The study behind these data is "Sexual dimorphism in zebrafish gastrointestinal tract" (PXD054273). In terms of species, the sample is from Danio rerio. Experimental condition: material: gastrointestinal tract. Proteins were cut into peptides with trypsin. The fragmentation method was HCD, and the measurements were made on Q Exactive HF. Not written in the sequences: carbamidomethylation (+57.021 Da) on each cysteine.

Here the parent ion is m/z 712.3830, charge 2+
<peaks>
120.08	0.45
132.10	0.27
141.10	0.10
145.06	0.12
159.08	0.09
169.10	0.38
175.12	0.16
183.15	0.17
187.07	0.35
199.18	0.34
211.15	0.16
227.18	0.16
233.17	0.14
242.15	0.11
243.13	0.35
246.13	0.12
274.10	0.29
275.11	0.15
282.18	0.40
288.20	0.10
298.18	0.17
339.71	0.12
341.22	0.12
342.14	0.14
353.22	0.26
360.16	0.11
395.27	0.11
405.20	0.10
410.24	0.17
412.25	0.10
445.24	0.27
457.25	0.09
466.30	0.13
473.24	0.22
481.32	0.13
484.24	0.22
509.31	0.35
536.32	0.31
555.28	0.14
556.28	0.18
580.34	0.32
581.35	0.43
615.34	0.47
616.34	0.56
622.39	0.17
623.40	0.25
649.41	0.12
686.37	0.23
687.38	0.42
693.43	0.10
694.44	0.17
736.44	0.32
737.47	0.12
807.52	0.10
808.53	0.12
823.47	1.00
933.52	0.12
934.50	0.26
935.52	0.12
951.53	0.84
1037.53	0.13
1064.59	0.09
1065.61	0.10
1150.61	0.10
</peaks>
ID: [Gln->pyro-Glu]-QTFIQSSITFLR
Reliability: 0.99
Other candidates: -
Monoisotopic mass: 1422.7507 Da | Mass error: +0.5 ppm | Bond coverage: 8 of 11 | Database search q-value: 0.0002 | Measured neutral mass: 1422.751 Da
Peak annotations:
- 175.12: y1
- 288.20: y2
- 536.32: y4
- 649.41: y5
- 736.44: y6
- 823.47: y7
- 951.53: y8
- 360.16: b3
- 473.24: b4
- 933.52: y8-H2O
- 934.50: y8-NH3
- 342.14: b3-H2O
- 445.24: a4
- 120.08: imm. F